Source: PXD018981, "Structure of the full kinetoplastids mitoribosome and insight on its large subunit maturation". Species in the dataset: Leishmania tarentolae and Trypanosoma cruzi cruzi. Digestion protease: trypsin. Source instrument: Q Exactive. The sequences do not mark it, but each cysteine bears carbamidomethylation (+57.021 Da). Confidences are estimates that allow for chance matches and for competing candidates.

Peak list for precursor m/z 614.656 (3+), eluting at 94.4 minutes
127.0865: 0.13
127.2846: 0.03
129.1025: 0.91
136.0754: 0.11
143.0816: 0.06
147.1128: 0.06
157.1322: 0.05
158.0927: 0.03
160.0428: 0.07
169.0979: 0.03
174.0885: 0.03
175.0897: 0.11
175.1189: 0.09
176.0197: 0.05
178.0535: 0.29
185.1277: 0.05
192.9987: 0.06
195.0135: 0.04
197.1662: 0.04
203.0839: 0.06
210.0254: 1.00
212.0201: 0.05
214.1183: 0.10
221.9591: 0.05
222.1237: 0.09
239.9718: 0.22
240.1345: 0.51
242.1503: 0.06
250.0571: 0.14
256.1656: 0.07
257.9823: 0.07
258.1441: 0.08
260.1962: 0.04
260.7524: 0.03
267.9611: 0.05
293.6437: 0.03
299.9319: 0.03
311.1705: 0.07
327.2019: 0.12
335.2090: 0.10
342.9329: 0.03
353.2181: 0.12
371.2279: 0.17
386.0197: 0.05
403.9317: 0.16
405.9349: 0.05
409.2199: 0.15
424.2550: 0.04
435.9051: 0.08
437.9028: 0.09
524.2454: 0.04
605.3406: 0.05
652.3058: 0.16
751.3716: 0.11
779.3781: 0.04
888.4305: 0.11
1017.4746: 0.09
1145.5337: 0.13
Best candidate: EKLAAAIQEHVQDAYR [0.99]
PTMs: none
Molecular formula: C80H128N24O26
Matched intensity: 32%
Backbone bonds with an ion: 10 of 15
Observed mass: 1840.946 Da
Order not fixed by the main ion series: E1-K2, A4-I7, A14-Y15
Assignments: [(175.12, "y1"), (409.22, "y3"), (524.25, "y4"), (652.31, "y5"), (751.37, "y6"), (888.43, "y7"), (1017.47, "y8"), (1145.53, "y9"), (258.14, "b2"), (371.23, "b3"), (158.09, "y1-NH3"), (240.13, "b2-H2O"), (353.22, "b3-H2O"), (424.26, "b4-H2O"), (214.12, "int. AAA"), (256.17, "int. LAA"), (327.20, "int. LAAA"), (136.08, "imm. Y")]